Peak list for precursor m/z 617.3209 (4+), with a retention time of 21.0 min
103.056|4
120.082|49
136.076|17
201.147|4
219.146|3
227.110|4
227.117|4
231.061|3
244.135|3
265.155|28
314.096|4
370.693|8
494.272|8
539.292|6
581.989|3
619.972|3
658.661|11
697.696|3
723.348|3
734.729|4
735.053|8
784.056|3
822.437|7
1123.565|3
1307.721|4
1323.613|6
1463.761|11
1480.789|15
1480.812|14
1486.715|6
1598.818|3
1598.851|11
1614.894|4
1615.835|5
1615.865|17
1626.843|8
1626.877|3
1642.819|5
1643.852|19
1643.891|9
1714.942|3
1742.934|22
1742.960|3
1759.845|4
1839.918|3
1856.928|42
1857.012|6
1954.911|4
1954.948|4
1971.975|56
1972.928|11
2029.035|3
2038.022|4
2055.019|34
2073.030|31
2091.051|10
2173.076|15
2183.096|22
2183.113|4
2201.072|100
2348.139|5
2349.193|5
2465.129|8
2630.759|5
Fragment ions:
265.155	y2
370.693	b7^2
1480.812	b14
494.272	b14^3
1643.891	b15
822.437	b15^2
1742.934	b16
2349.193	b21
227.117	b2-NH3
723.348	b7-NH3
1123.565	b10-NH3
1307.721	b12-NH3
1463.761	b14-NH3
1626.843	b15-NH3
1714.942	a16
120.082	immonium F
136.076	immonium Y
Candidate: SRPGRGEPRFIAVGYVDDTQFV
Certainty: probable, 90%
Mods: none
Calculated monoisotopic mass: 2465.2452 Da
Share of listed intensity explained: 28%
Bond coverage: 6 of 21
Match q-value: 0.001
Protein: HLA class I histocompatibility antigen, A alpha chain (HLA-A, P04439)
Protein positions: 37-58
Protein's organism: Homo sapiens
Order not shown by the fragments: S1-E7, P8-G14, D17-Q20

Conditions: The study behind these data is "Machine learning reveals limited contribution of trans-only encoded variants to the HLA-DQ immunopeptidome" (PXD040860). Species of origin: Homo sapiens. The sample: run type: fraction series; strain: IHW09061; material: HLA-homozygous B lymphoblastoid cells; medium: RPMI with 15% fetal bovine serum and sodium pyruvate; extract: HLA-DQ-bound peptides (SPVL3 antibody affinity eluate); fraction: RP-HPLC fraction 23. Enzyme field: none; sample not digested. The mass spectrometer used for acquisition was TripleTOF 5600.